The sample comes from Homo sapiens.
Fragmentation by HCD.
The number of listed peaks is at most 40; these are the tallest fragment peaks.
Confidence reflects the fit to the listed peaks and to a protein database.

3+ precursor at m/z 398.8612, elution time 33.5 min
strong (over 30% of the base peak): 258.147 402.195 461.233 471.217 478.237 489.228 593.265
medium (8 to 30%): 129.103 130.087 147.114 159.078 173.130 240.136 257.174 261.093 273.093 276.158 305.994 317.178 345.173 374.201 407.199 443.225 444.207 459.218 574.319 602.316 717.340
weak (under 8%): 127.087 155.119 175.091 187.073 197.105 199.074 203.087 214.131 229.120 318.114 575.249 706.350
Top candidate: RGMGSLDAMEK 99%
Mass error: +7.1 ppm | Share of listed intensity explained: 87% | Backbone bonds with an ion: 9 of 10 | Species: Homo sapiens | Neutral mass: 1193.562 Da
Matched peaks:
b5: 489.23
b5-H2O: 471.22
y5: 593.27
b4: 402.20
y2-H2O: 258.15
y4: 478.24
a5: 461.23
y1-H2O: 129.10
y3: 407.20
y2: 276.16
y1: 147.11
b3: 345.17
a6: 574.32
y1-NH3: 130.09
a3: 317.18
b7: 717.34
int. ME: 261.09
a4: 374.20
int. DA-CO: 159.08
b6: 602.32
int. DAM: 318.11
int. AM-CO: 175.09
b2-NH3: 197.11
b2: 214.13
int. DA: 187.07
y5-H2O: 575.25
y6: 706.35
int. AM: 203.09
int. LD: 229.12